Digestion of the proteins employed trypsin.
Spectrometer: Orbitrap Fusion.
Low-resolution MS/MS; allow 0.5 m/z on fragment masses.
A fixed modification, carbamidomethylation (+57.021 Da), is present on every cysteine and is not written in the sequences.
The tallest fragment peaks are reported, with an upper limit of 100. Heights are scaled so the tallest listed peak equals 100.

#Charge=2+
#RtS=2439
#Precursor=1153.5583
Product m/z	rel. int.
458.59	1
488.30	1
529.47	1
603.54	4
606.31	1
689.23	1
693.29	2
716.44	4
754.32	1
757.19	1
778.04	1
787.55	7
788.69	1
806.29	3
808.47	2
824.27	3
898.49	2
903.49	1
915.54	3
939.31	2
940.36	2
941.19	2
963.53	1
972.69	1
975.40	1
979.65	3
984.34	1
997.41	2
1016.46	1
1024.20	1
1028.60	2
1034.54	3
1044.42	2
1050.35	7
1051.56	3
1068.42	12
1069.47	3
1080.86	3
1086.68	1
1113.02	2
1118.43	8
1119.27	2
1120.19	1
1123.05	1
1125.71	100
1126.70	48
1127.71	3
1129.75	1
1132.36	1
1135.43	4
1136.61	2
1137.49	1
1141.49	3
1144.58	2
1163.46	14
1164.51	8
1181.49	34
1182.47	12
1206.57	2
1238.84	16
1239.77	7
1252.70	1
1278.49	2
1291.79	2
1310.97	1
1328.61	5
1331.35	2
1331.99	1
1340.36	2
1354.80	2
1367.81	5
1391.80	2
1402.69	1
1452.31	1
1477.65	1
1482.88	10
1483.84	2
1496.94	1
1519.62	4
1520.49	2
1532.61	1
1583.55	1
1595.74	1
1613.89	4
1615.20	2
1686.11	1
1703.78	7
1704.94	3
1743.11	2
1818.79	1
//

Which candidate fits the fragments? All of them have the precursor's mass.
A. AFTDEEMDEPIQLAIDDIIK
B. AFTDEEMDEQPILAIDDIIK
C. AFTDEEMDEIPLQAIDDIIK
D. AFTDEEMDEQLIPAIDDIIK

AFTDEEMDEIPLQAIDDIIK, option C.

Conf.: 99%
Identified fragments:
  603.54 y5+
  693.29 b6+
  716.44 y6+
  787.55 y7+
  788.69 y7+ isotope
  806.29 b7-H2O+
  824.27 b7+
  915.54 y8+
  939.31 b8+
  1028.60 y9+
  1050.35 b9-H2O+
  1068.42 b9+
  1069.47 b9+ isotope
  1125.71 y10+
  1126.70 y10+ isotope
  1144.58 parent-H2O++
  1163.46 b10-H2O+
  1164.51 b10-H2O+ isotope
  1181.49 b10+
  1182.47 b10+ isotope
  1238.84 y11+
  1239.77 y11+ isotope
  1367.81 y12+
  1482.88 y13+
  1483.84 y13+ isotope
  1519.62 b13+
  1520.49 b13+ isotope
  1613.89 y14+
  1703.78 b15+
  1704.94 b15+ isotope